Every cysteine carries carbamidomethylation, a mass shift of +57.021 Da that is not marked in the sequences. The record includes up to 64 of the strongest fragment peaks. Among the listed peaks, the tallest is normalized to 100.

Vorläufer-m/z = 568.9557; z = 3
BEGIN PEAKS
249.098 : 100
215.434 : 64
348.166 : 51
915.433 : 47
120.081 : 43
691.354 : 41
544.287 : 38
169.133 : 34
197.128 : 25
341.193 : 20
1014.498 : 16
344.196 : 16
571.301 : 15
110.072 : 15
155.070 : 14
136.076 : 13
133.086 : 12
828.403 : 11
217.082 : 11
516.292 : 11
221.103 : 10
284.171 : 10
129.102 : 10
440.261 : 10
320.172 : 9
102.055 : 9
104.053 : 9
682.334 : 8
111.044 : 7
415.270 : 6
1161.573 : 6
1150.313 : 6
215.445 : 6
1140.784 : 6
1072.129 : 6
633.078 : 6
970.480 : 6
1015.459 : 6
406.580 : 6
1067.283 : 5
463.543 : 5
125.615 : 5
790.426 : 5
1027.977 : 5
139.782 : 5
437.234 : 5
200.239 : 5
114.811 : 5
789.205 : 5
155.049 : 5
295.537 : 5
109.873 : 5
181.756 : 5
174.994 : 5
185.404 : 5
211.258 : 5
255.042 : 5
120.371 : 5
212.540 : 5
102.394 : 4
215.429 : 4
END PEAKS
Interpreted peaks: y2 +HK (284.171), y3 +G (341.193), y4 +V (440.261), y5 +M (571.301), y7 +EQ (828.403), y8 +S (915.433), y9 +V (1014.498), y10 +F (1161.573), b2 +(-17.03)-QH (249.098), b3 +V (348.166), b5 +PV (544.287), b6 +F (691.354), b7 +V (790.426), y1-H2O (129.102), y6-NH3 (682.334), a2 (221.103), a3 (320.172), a5 (516.292), internal VP-CO (169.133), internal VP (197.128), internal SE (217.082), internal PVF (344.196), imm(E) (102.055), imm(M) (104.053), imm(H) (110.072), imm(F) (120.081)
Top hit: (-17.03)-QHVPVFVSEQMVGHK
Estimated confidence: 0.99
Modified residues: cyclisation to pyroglutamate on the N-terminus
Molecular formula: C77H117N21O21S
Monoisotopic mass: 1703.8454 Da
Precursor error: -0.1 ppm
Matched intensity: 68%
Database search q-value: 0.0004
Precursor neutral mass: 1703.845 Da
Stretches of unproven order: Q1-H2, P4-V5, E9-Q10, H14-K15

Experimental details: organism=Synechocystis sp. PCC 6803. Sample details: strain: PCC 6803; material: cells; genotype: wild type with plasmid pVZ322S expressing Chr1_116115-3xFLAG; treatment: bait: Chr1_116115-3xFLAG; time: 24 h after rhamnose induction; medium: CD medium (high-density cultivation); extract: anti-FLAG co-immunoprecipitation eluate. Protein cleavage by trypsin. Note that the instrument was Q Exactive HF. The software merged each recognised isotope cluster into one peak at charge 1.